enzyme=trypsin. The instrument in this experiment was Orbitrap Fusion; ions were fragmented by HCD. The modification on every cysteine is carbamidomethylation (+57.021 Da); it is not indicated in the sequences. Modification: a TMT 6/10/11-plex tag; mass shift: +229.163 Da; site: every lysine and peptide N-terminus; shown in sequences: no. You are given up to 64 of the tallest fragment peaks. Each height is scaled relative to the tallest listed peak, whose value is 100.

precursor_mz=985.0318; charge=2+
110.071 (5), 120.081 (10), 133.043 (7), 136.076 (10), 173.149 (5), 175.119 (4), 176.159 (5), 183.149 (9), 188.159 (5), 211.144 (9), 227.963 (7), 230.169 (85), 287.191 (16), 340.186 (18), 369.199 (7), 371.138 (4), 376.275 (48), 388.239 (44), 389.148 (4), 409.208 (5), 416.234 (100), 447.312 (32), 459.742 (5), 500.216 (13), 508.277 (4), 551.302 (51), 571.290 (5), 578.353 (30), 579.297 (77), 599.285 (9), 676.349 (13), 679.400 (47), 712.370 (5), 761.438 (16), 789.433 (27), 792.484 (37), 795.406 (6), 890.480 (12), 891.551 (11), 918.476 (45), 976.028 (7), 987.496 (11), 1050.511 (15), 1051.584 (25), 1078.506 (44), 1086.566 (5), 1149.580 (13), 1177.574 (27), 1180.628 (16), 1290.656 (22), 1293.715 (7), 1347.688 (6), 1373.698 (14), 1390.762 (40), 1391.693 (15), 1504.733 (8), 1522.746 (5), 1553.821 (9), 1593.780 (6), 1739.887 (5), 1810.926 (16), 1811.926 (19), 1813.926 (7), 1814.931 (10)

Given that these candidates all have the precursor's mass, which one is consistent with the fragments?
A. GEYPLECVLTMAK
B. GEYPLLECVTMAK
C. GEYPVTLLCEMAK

Option A. Matched ions (b and y): 23 for A, 17 for B and 13 for C.

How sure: 99%
Fragment matches:
- y1, 376.275
- y2, 447.312
- y3, 578.353
- y4, 679.400
- y5, 792.484
- y6, 891.551
- y7, 1051.584
- y8, 1180.628
- y9, 1293.715
- y10, 1390.762
- y11, 1553.821
- b1, 287.191
- b2, 416.234
- b3, 579.297
- b4, 676.349
- b5, 789.433
- b6, 918.476
- b7, 1078.506
- b8, 1177.574
- b9, 1290.656
- b10, 1391.693
- b11, 1522.746
- b12, 1593.780
- b10-18, 1373.698
- b11-18, 1504.733
- a2, 388.239
- a3, 551.302
- a5, 761.438
- a6, 890.480
- a7, 1050.511
- a8, 1149.580
- p-18^2, 976.028
- int. PL-28, 183.149
- int. PL, 211.144
- int. PLE, 340.186
- int. ECV-18, 371.138
- int. ECV, 389.148
- int. PLEC, 500.216
- int. PLECV, 599.285
- int. PLECVL, 712.370
- immonium C(cam), 133.043
- immonium Y, 136.076
- tag ion, 230.169